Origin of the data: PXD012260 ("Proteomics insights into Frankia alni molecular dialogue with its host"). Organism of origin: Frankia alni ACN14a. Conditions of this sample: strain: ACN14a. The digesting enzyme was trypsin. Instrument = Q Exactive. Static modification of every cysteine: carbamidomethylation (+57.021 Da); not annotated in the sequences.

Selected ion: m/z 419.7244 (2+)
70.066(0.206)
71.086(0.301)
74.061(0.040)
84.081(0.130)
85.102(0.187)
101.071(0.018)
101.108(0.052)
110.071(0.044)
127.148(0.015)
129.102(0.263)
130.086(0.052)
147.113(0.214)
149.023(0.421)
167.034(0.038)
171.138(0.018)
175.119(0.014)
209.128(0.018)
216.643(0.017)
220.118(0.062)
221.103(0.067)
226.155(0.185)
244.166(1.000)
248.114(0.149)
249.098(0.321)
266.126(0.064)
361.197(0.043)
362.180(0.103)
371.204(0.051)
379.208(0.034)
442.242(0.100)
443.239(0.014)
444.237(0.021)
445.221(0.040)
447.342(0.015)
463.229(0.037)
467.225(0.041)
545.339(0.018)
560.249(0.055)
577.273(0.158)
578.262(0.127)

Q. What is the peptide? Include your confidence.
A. QHLTDPK - 98%

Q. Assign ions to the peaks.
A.
Imm-P	70.066
Imm-T	74.061
Imm-K-NH3	84.081
a1+	101.071
Imm-K	101.108
Imm-H	110.071
y1-H2O+	129.102
y1-NH3+	130.086
y1+	147.113
y2-H2O+	226.155
y2+	244.166
b2-H2O+	248.114
b2-NH3+	249.098
b2+	266.126
b3-H2O+	361.197
b3-NH3+	362.180
b3+	379.208
b4-NH3+	463.229
HLTD internal	467.225
b5-H2O+	577.273
b5-NH3+	578.262